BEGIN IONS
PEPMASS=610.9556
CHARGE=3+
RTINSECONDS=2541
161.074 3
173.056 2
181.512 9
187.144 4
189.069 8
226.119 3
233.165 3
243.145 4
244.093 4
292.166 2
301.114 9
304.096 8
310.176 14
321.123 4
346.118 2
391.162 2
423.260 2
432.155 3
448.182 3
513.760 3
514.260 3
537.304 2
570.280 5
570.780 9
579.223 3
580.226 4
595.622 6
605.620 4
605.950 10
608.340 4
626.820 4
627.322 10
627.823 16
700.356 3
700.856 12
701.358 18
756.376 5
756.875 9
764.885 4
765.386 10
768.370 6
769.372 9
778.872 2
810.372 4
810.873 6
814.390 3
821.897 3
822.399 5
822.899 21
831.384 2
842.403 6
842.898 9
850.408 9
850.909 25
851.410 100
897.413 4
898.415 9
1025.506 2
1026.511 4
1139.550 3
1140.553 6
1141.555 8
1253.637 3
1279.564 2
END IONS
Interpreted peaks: 310.176 y2 +YK, 423.260 y3 +I, 537.304 y4 +N, 608.340 y5 +A, 768.370 y6 +C(+57.02), 897.413 y7 +E, 1025.506 y8 +K, 1139.550 y9 +N, 570.280 y9 2+, 626.820 y10 2+ +I, 700.356 y11 2+ +F, 821.897 y13 2+ +DQ, 850.408 y14 2+ +G, 189.069 b2 +MG, 304.096 b3 +D, 432.155 b4 +Q, 579.223 b5 +F, 292.166 y2-H2O, 161.074 a2, 822.399 y13 2+ isotope
Best hit: MGDQFINKEC(+57.02)ANIYK (very high, 99%)
Mods: carbamidomethylation on C10
Formula: C79H123N21O25S2
Mass error: +0.5 ppm
Share of listed intensity explained: 19%
Bond coverage: 13 of 14
Source protein: Peptidase M24 domain-containing protein (CHLRE_13g604650v5, A8JAW4)
Protein positions: 53-67
Organism: Chlamydomonas reinhardtii
Order not shown by the fragments: Y14-K15

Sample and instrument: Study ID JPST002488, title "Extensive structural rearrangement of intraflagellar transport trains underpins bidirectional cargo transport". Species sampled: Chlamydomonas reinhardtii. Sample details: strain: CC-4422 (dhc1b-3, mt+); genotype: dhc1b-3 temperature-sensitive dynein-2 heavy chain mutant; material: cilia; treatment: 34 °C for 10 hours, in situ DSSO cross-linking; medium: Tris-acetate-phosphate (TAP); extract: DSSO cross-linked peptides, size exclusion chromatography fraction; fraction: SEC B12. Protein cleavage by trypsin. Instrument of acquisition: Orbitrap Eclipse.